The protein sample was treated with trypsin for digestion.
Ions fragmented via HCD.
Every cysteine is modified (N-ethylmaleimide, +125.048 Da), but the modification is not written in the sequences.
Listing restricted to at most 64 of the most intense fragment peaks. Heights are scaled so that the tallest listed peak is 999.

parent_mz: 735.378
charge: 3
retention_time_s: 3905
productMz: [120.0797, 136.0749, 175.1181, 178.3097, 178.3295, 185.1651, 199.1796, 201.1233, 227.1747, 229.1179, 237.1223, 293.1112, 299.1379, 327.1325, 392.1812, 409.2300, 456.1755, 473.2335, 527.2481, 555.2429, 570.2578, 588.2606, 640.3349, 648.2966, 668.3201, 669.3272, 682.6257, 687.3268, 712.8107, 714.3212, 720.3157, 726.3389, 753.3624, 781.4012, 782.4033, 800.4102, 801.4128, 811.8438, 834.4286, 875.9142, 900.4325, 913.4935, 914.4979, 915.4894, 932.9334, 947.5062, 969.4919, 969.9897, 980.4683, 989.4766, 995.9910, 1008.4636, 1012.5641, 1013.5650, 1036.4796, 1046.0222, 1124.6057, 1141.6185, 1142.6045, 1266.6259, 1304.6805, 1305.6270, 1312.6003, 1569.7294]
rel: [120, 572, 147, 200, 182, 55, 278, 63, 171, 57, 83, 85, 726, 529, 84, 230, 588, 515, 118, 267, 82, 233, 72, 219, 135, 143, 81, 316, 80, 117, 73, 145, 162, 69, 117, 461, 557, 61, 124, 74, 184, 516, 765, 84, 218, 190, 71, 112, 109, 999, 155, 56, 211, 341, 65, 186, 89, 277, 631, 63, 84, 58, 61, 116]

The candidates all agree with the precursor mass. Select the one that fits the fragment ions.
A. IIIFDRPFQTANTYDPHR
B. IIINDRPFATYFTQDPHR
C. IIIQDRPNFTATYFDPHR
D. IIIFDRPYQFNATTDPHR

B

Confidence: secure, 99%
Peak annotations:
| m/z | ion |
|---|---|
| 120.0797 | imm F |
| 136.0749 | imm Y |
| 175.1181 | y1 |
| 199.1796 | a2 |
| 227.1747 | b2 |
| 409.2300 | y3 |
| 753.3624 | y6 |
| 875.9142 | y14^2 |
| 900.4325 | y7 |
| 932.9334 | y15^2 |
| 980.4683 | y16-18^2 |
| 989.4766 | y16^2 |
| 1046.0222 | y17^2 |
| 1124.6057 | b10-17 |
| 1141.6185 | b10 |
| 1304.6805 | b11 |